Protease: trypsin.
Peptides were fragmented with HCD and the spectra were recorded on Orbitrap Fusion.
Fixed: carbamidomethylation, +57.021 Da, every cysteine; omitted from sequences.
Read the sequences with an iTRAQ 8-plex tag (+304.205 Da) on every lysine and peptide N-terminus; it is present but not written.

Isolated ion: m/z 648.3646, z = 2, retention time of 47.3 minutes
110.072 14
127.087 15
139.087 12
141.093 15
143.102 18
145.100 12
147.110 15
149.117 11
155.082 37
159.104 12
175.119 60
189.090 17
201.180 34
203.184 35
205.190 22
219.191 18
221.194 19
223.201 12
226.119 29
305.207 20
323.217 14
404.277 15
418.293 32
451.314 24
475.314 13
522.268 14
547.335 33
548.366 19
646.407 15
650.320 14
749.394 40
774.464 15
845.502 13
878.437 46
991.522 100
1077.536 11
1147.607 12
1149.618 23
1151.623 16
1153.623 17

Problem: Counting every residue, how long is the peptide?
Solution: The peptide has 8 residues.

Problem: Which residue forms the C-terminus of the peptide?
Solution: Arginine (R)

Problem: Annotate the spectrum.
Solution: 175.119 y1 +R; 522.268 y4 +AFE; 650.320 y5 +Q; 749.394 y6 +V; 878.437 y7 +E; 418.293 b1 +L; 547.335 b2 +E; 646.407 b3 +V; 774.464 b4 +Q; 845.502 b5 +A

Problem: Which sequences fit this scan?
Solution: LEVQAFER
Confidence: firm, 99%
Other contenders: none